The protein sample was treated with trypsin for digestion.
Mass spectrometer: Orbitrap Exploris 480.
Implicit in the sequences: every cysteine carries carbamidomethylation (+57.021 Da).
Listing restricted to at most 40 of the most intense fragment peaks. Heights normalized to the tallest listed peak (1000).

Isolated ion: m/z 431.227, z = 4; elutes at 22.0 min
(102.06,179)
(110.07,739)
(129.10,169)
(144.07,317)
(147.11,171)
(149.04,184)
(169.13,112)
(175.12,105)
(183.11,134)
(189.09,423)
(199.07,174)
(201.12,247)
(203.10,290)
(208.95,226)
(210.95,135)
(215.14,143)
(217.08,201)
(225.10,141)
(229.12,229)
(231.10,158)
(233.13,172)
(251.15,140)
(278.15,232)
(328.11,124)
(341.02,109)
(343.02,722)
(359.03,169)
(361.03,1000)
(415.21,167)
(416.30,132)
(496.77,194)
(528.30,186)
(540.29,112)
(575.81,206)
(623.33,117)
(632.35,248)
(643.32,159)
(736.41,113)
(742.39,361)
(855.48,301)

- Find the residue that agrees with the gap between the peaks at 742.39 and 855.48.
  For a gap of 113.09, the match is leucine or isoleucine (L/I), with residue mass 113.08.

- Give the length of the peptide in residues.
  It contains 15 residues.

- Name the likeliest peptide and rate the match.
  IDTELASHIVDLHMK
Reliability: confident, 99%

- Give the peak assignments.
  147.11 is y1, 278.15 is y2, 415.21 is y3, 528.30 is y4, 742.39 is y6, 855.48 is y7, 496.77 is y8(2+), 575.81 is y10(2+), 632.35 is y11(2+), 229.12 is b2, 643.32 is b6, 540.29 is b10(2+), 129.10 is y1-H2O, 201.12 is a2, 102.06 is imm E, 110.07 is imm H

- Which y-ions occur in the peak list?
  y1, y2, y3, y4, y6, y7, y8, y10 and y11.

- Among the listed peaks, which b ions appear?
  b2, b6 and b10.

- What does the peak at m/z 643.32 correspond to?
  The annotation at m/z 643.32 is b6, which stands for the first 6 residues (IDTELA), charge 1+.

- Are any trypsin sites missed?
  No site was missed.